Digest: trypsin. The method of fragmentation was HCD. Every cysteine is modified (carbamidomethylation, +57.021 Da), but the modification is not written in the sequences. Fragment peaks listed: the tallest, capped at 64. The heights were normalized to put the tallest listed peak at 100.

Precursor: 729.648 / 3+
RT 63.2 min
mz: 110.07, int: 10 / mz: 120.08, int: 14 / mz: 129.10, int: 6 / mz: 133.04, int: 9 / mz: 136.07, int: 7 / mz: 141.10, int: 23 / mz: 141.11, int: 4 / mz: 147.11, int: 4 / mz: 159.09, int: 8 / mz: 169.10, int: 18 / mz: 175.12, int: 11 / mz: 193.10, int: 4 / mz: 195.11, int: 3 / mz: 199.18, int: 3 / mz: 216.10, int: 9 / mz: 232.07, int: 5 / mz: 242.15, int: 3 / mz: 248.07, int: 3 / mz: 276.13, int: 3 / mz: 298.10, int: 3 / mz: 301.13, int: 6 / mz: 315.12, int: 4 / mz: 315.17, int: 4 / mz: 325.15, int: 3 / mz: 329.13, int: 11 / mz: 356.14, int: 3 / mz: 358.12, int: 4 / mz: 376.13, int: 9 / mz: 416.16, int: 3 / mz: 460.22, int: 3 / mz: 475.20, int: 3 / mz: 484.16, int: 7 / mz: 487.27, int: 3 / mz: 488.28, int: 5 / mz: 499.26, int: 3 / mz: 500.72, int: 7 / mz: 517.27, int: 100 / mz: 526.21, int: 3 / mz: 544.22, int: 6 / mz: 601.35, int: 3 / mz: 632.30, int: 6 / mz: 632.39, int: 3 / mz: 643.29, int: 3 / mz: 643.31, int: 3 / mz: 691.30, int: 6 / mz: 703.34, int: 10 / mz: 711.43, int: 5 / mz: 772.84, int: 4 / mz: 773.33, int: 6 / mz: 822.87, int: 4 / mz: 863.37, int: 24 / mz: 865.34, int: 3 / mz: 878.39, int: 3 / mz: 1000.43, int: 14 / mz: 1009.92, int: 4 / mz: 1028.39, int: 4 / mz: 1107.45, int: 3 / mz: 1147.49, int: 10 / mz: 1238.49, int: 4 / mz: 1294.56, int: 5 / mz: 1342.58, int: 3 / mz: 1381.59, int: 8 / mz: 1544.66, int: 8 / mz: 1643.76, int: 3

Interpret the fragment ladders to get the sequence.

For the precursor at m/z 729.648 in charge state 3+, the neutral mass is 2185.922 Da.

Take water plus a proton (19.018) as the start and read the y series from the C-terminus:
y1 175.12: +156.10 = R
y? 517.27: +342.15 = an unresolved gap
y? 632.30: +115.03 = D
y? 703.34: +71.04 = A
y? 863.37: +160.03 = C(+57.02)
y? 1000.43: +137.06 = H
y? 1147.49: +147.06 = F
y? 1294.56: +147.07 = F
y? 1381.59: +87.03 = S
y? 1544.66: +163.07 = Y
The last y ion falls 642.27 short of MH+, which corresponds to an unresolved gap

The b series is read from the N-terminus and starts from a proton (1.007):
b2 169.10: +168.09 = tentatively A + P, order unknown
b3 329.13: +160.03 = C(+57.02)
b4 416.16: +87.03 = S
b5 544.22: +128.06 = Q
b6 643.29: +99.07 = V

From these steps alone: (168.09 Da)CSQVYSFFHCAD(342.15 Da)R.

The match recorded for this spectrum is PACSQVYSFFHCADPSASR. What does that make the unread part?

Gap 168.09 -> PA (168.090)
Gap 342.15 -> PSAS (342.154)
Total: 2185.931 Da calculated, 2185.922 Da from the precursor.

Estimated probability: 0.99
Peak labels: y1 at 175.12; y5 at 517.27; y6 at 632.30; y7 at 703.34; y8 at 863.37; y9 at 1000.43; y9(2+) at 500.72; y10 at 1147.49; y11 at 1294.56; y12 at 1381.59; y12(2+) at 691.30; y13 at 1544.66; y13(2+) at 772.84; y17(2+) at 1009.92; b2 at 169.10; b3 at 329.13; b4 at 416.16; b5 at 544.22; b6 at 643.29; y5-H2O at 499.26; b5-H2O at 526.21; a2 at 141.10; a3 at 301.13; int(SQ) at 216.10; int(AC) at 232.07; int(CS) at 248.07; int(HC) at 298.10; int(SQV) at 315.17; int(CSQ-H2O) at 358.12; int(CSQ) at 376.13; int(CSQV) at 475.20; int(HCAD) at 484.16; imm(H) at 110.07; imm(F) at 120.08; imm(C(cam)) at 133.04; imm(Y) at 136.07; y13(2+) 13C at 773.33